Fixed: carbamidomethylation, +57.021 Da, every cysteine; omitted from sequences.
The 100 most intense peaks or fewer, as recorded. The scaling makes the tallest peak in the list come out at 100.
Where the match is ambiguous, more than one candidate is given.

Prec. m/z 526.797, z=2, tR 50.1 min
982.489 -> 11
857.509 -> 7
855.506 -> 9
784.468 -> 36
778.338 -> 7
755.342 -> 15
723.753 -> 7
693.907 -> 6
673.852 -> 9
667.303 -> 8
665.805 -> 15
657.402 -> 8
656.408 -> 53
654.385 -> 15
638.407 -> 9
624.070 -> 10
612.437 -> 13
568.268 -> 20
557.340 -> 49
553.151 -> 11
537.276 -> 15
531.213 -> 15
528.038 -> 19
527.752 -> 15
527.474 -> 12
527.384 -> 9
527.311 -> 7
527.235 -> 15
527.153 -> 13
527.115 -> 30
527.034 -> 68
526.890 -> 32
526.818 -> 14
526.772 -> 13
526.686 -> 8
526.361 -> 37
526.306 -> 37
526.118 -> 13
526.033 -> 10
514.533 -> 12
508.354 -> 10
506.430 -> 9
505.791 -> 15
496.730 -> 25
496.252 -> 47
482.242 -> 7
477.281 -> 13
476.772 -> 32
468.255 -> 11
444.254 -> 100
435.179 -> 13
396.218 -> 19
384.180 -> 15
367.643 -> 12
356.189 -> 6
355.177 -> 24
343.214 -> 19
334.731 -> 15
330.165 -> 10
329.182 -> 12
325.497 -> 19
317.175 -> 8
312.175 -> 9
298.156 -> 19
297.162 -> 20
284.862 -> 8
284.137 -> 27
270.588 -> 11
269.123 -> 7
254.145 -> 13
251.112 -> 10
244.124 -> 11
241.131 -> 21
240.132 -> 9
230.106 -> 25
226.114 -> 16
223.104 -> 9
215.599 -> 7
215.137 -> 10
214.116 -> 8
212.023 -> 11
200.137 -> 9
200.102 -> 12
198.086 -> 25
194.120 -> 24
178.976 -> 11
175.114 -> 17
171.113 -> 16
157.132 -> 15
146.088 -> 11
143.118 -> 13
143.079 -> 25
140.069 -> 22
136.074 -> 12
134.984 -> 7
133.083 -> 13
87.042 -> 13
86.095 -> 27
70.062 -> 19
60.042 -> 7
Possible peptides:
- [Carbamyl]-GPAQVIPATR (0.85)
PTMs: carbamylation on the N-terminus; Formula: C45H77N15O14; Theoretical neutral mass: 1051.5774 Da; Intensity explained: 24%; Cleavages seen: 5 of 9; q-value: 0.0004; Taxon: Haloferax mediterranei
Fragment matches: 86.095 (imm. L/I), 198.086 (b2), 241.131 (a3), 251.112 (b3-H2O), 269.123 (b3), 444.254 (y4), 468.255 (a5), 496.252 (b5), 557.340 (y5), 638.407 (y6-H2O), 656.408 (y6), 784.468 (y7), 855.506 (y8)

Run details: This sample is of Haloferax mediterranei ATCC 33500 origin. Membrane pellet solubilised with Triton X-100, enriched by DEAE-Sepharose then Q-Sepharose; TCA precipitation, reduction, alkylation, trypsin in-solution digestion, C18 desalting; Agilent 1290 LC with AdvanceBio peptide mapping column, 6550 QTOF, positive ESI, Auto MS/MS top 20. Recorded for this sample: strain: R-4 (ATCC 33500); material: membrane fraction (detergent micelles); genotype: wild type; treatment: anaerobic with 50 mM nitrate (denitrifying); time: 6 days anaerobic incubation; medium: 20% salt water with 0.5% yeast extract; extract: Triton X-100 solubilised membrane proteins; method: reversed-phase peptide LC, positive ESI QTOF, Auto MS/MS. The sample was digested using trypsin. Fragmentation was done with CID.